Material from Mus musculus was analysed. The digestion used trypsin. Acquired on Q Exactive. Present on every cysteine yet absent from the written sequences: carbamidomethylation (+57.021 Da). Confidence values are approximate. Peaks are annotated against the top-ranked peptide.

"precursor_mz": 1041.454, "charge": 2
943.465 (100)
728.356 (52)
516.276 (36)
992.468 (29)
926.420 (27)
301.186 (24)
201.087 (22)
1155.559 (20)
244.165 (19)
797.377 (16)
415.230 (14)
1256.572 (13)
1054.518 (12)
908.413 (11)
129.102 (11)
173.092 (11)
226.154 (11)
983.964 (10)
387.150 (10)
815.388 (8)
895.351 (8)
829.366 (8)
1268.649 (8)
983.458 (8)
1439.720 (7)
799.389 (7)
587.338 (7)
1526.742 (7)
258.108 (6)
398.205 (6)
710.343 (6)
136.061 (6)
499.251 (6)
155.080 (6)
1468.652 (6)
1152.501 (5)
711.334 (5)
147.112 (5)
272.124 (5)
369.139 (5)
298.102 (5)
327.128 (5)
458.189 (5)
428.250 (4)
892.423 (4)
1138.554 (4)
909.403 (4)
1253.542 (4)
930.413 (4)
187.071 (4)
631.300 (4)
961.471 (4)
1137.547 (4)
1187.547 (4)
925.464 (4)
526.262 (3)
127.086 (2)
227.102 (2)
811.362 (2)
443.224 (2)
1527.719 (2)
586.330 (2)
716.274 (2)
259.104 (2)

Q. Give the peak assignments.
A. 147.112 = y1, 244.165 = y2, 301.186 = y3, 415.230 = y4, 516.276 = y5, 631.300 = y6, 728.356 = y7, 895.351 = y8, 1152.501 = y10, 1253.542 = y11, 201.087 = b2, 272.124 = b3, 387.150 = b4, 458.189 = b5, 716.274 = b8, 829.366 = b9, 930.413 = b10, 1187.547 = b12, 129.102 = y1-H2O, 226.154 = y2-H2O, 398.205 = y4-NH3, 499.251 = y5-NH3, 710.343 = y7-H2O, 711.334 = y7-NH3, 797.377 = y8-H3PO4, 926.420 = y9-H3PO4, 1054.518 = y10-H3PO4, 1155.559 = y11-H3PO4, 1268.649 = y12-H3PO4, 1439.720 = y14-H3PO4, 1526.742 = y15-H3PO4, 799.389 = y16-H3PO4(2+), 892.423 = y18-H3PO4(2+), 369.139 = b4-H2O, 811.362 = b9-H2O, 1256.572 = b13-H3PO4, 1468.652 = b15-H3PO4, 173.092 = a2, 992.468 = prec-H3PO4(2+), 127.086 = GP-CO internal, 155.080 = GP internal, 187.071 = AD internal, 258.108 = ADA internal, 259.104 = SGN internal

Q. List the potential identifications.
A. AEADASGNLTKES(+79.97)PDTNGPK
Conf.: confident, 99%

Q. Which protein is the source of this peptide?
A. A-kinase anchor protein 12 (Akap12, Q9WTQ5), residues 1633 to 1652.